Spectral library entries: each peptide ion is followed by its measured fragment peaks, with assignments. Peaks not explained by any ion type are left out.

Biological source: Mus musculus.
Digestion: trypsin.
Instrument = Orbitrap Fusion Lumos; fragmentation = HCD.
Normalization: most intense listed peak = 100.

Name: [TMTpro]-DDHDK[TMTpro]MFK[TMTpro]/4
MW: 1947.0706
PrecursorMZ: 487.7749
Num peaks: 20
110.071 71 imm. H
120.081 5 imm. F
253.093 14 DH internal
305.215 61 tag ion
336.667 32 b3++
368.121 7 DHD internal
385.176 8 b4-H2O++
394.181 100 b4++
407.224 55 b5+++
420.242 32 b1
451.320 62 y1
535.269 88 b2
548.337 10 DK[TMTpro] internal
581.371 17 y4++
598.388 48 y2
610.331 7 b5++
638.882 18 y5++
672.326 8 b3
729.430 23 y3
787.359 9 b4
How sure: secure

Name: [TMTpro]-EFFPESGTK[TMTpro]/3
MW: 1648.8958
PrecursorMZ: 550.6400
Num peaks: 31
120.081 40 imm. F
199.108 24 PE-CO internal
227.103 30 PE internal
267.682 4 y2-H2O++
276.688 3 y2++
296.124 6 PES-H2O internal
296.193 12 y3-H2O++
305.215 9 tag ion
314.135 7 PES internal
339.709 8 y4-H2O++
406.263 3 a1
434.258 36 b1
451.320 52 y1
452.757 12 y6-H2O++
461.762 6 y6++
534.359 3 y2-H2O
552.369 16 y2
553.331 14 a2
581.326 86 b2
591.380 8 y3-H2O
609.390 24 y3
678.412 22 y4-H2O
696.422 39 y4
700.400 34 a3
728.395 100 b3
807.457 30 y5-H2O
825.464 10 y5
904.507 5 y6-H2O
922.519 4 y6
926.491 2 a5
954.491 7 b5
How sure: secure

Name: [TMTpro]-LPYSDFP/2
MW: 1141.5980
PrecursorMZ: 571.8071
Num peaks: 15
116.071 45 y1
120.081 62 imm. F
136.075 4 imm. Y
203.067 3 SD internal
263.139 5 y2
305.214 15 tag ion
390.304 15 a1
418.298 100 b1
463.183 9 PYSD internal
650.422 4 a3
678.416 12 b3
747.437 3 b4-H2O
880.474 51 b5
999.542 3 a6
1027.543 4 b6
How sure: probable

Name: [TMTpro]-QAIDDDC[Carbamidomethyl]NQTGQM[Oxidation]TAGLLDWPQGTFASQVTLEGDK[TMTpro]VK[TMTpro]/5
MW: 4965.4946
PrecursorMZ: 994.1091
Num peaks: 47
101.071 11 imm. Q
120.081 14 imm. F
159.092 95 imm. W
198.124 13 PQ-CO internal
216.098 13 SQ internal
226.119 56 PQ internal
231.080 11 M[Oxidation]T-H2O internal
249.090 11 M[Oxidation]T internal
269.125 16 QTG-H2O internal
283.140 28 PQG internal
287.135 15 QTG internal
302.115 13 DW internal
305.214 20 tag ion
384.188 17 PQGT internal
433.273 75 b1
451.320 74 y1
491.850 38 y3++
504.311 78 b2
550.389 26 y2
577.873 47 y5++
589.401 13 a3
602.295 13 PQGTFA internal
617.395 100 b3
642.396 33 y6++
698.937 21 y7++
732.422 56 b4
749.461 64 y8++
798.996 33 y9++
847.449 41 b5
863.027 15 y10++
906.542 33 y11++
942.058 20 y12++
942.559 29 y12++ iso1
962.477 77 b6
982.689 25 y3
1015.596 12 y13++
1016.097 18 y13++ iso1
1122.506 31 b7
1154.740 28 y5
1207.183 21 y17++
1207.686 36 y17++ iso1
1236.551 32 b8
1283.792 17 y6
1364.607 27 b9
1365.612 27 b9 iso1
1465.655 14 b10
1497.913 12 y8
How sure: secure

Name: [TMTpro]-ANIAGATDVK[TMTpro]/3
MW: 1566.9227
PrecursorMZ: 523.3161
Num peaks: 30
145.097 2 AT-CO internal
155.082 4 AT-H2O internal
173.092 2 AT internal
189.087 3 TD-CO internal
199.071 3 TD-H2O internal
212.103 6 GAT-H2O internal
217.082 9 TD internal
230.114 3 GAT internal
275.698 2 y2++
305.215 9 tag ion
345.140 3 GATD internal
348.255 2 a1
376.251 11 b1
451.320 100 y1
462.301 3 a2
490.295 80 b2
550.389 45 y2
575.384 14 a3
603.379 72 b3
646.422 2 a4
665.416 27 y3
674.416 30 b4
731.438 35 b5
748.457 3 y4-H2O
766.465 12 y4
774.482 3 a6
802.476 10 b6
876.513 6 y6-H2O
894.523 6 y6
1018.550 5 b8
How sure: secure